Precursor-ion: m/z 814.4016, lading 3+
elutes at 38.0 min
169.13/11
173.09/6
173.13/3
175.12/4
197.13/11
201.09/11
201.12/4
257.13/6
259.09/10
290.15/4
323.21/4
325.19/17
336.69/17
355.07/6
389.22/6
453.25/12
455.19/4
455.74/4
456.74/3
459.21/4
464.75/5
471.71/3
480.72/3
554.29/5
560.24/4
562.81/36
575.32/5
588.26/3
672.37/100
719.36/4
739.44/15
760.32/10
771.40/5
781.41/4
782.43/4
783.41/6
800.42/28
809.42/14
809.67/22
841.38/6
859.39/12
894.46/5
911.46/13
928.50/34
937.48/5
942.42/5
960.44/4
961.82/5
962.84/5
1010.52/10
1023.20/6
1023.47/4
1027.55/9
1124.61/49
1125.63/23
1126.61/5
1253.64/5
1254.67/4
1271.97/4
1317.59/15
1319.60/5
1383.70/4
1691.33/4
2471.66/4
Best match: AEADGSTQVTVEEPVQQPSVVDR
Confidence in the match: confident
Formula: C101H165N29O41
Calculated monoisotopic mass: 2440.1718 Da
Mass error: +4.6 ppm
Matched intensity: 73%
Bond coverage: 14 of 22
Neutral mass: 2440.183 Da
Stretches of unproven order: A1-E2, A3-Q8, V11-E12, S19-V20
Interpreted peaks:
672.37	y6
1124.61	y10
562.81	y10²⁺
928.50	y8
800.42	y7
325.19	PVQ internal
336.69	y6²⁺
1317.59	b13
911.46	y8-NH3
453.25	PVQQ internal
859.39	b9
201.09	b2
169.13	PV-CO internal
197.13	PV internal
259.09	EE internal
1010.52	y9-NH3
760.32	b8
1027.55	y9
389.22	y3
783.41	y7-NH3
173.09	a2
841.38	b9-H2O
257.13	QQ internal
464.75	y8²⁺
942.42	b10-H2O
554.29	y10-NH3²⁺
1253.64	y11
575.32	y5
459.21	TVEE internal
960.44	b10
782.43	y7-H2O
201.12	VT internal
175.12	y1
455.74	y8-H2O²⁺
290.15	y2
173.13	VT-CO internal

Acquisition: Organism(s): Homo sapiens. Frag. method: HCD.